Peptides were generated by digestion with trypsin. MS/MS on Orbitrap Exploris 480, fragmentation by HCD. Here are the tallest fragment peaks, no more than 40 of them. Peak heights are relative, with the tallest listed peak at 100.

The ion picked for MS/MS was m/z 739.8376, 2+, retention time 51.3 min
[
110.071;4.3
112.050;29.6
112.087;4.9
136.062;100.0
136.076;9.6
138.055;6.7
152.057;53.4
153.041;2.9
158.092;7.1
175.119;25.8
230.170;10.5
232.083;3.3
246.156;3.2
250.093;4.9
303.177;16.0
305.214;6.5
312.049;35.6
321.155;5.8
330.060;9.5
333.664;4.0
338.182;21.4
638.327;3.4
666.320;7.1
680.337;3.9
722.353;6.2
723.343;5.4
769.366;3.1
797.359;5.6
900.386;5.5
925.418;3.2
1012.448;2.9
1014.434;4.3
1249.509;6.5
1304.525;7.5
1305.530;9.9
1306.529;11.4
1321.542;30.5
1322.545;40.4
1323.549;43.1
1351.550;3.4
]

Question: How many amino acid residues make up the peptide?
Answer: The peptide is 9 residues long.

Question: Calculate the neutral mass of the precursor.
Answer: Subtract 1.00728 from the m/z and multiply the result by 2: 1477.661 Da.

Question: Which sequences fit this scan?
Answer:
* (+304.21)-C(+57.02)NSMQSEYR, 0.99

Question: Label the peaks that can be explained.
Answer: 112.09: imm(R-NH3), 136.08: imm(Y), 158.09: y1-NH3+, 175.12: y1+, 305.21: whole tag, 321.16: y2-NH3+, 338.18: y2+, 638.33: a3+, 666.32: b3+, 769.37: a4+, 797.36: b4+, 900.39: y7+, 925.42: b5+, 1012.45: b6+, 1014.43: y8+